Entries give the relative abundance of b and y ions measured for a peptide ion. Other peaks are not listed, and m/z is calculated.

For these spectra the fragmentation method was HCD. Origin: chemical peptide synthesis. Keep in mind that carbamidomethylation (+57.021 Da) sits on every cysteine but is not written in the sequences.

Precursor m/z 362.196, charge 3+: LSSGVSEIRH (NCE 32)
156.077	52	y1
201.123	7	b2
312.178	12	y2
321.172	9	y5++
370.706	2	y6++
425.262	38	y3
442.733	2	y8++
444.245	2	b5
554.305	18	y4
641.337	100	y5
740.405	11	y6
797.426	23	y7
884.458	2	y8

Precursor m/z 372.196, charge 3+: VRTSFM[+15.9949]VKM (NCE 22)
150.058	18	y1
222.632	4	b4++
256.177	6	b2
262.632	14	y4++
278.153	28	y2
296.166	8	b5++
336.166	14	y5++
357.224	5	b3
369.684	18	b6++
377.222	58	y3
444.257	92	b4
508.257	29	y8++
524.257	100	y4
591.325	88	b5
671.326	11	y5
738.360	15	b6
837.429	15	b7

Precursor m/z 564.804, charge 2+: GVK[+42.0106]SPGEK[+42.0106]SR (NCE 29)
157.097	9	b2
175.119	2	y1
327.203	32	b3
358.190	23	y6++
401.706	2	y7++
414.235	10	b4
477.748	2	b9++
486.759	17	y8++
618.321	7	y5
715.373	100	y6
802.405	72	y7
972.511	18	y8

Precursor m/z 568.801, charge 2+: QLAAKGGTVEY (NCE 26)
182.081	100	y1
242.150	27	b2
311.124	24	y2
313.187	11	b3
410.192	5	y3
478.264	43	b10++
727.410	3	b8
753.378	11	y7
824.415	21	y8
826.478	15	b9
895.452	89	y9
955.521	18	b10
1008.536	10	y10

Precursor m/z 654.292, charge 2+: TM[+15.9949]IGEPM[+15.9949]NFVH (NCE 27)
156.077	17	y1
249.090	100	b2
255.145	5	y2
362.174	24	b3
380.676	3	y6++
402.214	3	y3
419.196	8	b4
516.257	4	y4
530.250	9	y9++
548.238	17	b5
603.768	5	y10++
645.291	6	b6
663.292	1	y5
760.345	73	y6
792.327	2	b7
889.387	7	y7
906.370	1	b8
946.409	55	y8
1053.438	1	b9
1059.493	52	y9
1152.506	2	b10

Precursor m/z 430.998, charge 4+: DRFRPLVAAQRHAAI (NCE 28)
132.102	18	y1
203.139	7	y2
288.156	3	b4++
393.224	1	b6++
437.586	10	b11+++
442.759	2	b7++
468.772	1	y9++
478.277	5	b8++
483.272	84	b12+++
506.952	70	b13+++
513.796	2	b9++
530.631	100	b14+++
567.336	1	y5
573.841	2	y11++
655.876	5	b11++

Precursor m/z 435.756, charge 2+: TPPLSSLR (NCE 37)
175.119	12	y1
199.108	8	b2
288.203	2	y2
296.160	1	b3
336.706	15	y6++
375.235	2	y3
385.232	10	y7++
462.267	23	y4
575.351	21	y5
672.404	100	y6
769.457	2	y7

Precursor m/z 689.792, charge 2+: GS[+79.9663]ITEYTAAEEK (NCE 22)
147.113	5	y1
225.027	2	b2
276.155	10	y2
405.198	11	y3
439.159	5	b4
476.235	17	y4
521.240	5	y9++
547.272	18	y5
568.201	3	b5
577.782	4	y10++
648.320	48	y6
811.383	77	y7
940.426	64	y8
1041.474	100	y9
1154.558	5	y10

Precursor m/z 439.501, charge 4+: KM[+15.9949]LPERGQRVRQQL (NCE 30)
380.895	20	y9+++
456.260	33	y11+++
456.594	20	b11+++
493.955	73	y12+++
542.967	100	y13+++